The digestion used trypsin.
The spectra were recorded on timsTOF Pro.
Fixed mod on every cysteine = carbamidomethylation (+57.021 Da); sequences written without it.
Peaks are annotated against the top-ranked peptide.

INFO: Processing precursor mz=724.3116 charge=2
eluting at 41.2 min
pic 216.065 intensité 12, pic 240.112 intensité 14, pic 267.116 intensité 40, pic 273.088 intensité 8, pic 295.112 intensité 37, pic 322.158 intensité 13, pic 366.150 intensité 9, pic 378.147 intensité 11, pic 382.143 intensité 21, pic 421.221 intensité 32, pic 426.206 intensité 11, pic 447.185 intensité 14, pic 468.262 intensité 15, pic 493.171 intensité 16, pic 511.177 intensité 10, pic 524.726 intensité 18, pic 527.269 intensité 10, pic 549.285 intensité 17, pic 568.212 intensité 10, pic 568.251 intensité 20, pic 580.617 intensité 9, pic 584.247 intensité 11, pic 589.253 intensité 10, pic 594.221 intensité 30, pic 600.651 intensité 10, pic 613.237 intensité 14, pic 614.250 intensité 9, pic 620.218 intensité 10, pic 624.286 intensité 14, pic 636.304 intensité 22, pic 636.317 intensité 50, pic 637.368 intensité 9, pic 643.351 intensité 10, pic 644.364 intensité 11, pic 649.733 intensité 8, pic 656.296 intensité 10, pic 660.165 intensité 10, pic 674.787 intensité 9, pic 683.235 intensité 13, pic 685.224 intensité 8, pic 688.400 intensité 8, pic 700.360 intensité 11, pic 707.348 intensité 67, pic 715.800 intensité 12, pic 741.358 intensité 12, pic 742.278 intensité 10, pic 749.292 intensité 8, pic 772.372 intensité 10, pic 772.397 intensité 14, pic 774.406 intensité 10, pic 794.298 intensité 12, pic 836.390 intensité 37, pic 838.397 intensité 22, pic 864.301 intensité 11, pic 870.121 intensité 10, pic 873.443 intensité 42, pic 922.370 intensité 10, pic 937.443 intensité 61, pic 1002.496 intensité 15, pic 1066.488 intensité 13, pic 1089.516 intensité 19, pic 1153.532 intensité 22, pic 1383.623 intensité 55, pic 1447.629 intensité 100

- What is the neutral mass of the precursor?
  A neutral mass of 1446.609 Da follows from (m/z − 1.00728) × 2.

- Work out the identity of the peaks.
  322.158: y2 +M[Oxidation]R; 421.221: y3 +V; 549.285: y4 +Q; 636.317: y5 +S; 707.348: y6 +A; 836.390: y7 +E; 937.443: y8 +T; 1066.488: y9 +E; 1153.532: y10 +S; 295.112: b2 +M[Oxidation]F; 382.143: b3 +S; 511.177: b4 +E; 643.351: y6-CH4SO; 772.397: y7-CH4SO; 873.443: y8-CH4SO; 1089.516: y10-CH4SO; 568.251: y10-H2O^2+; 447.185: b4-CH4SO; 493.171: b4-H2O; 594.221: b5-H2O; 794.298: b7-H2O; 267.116: a2; 715.800: precursor-NH3^2+; 1447.629: precursor

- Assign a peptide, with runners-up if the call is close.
  M[Oxidation]FSETEASQVM[Oxidation]R (confidence 99%)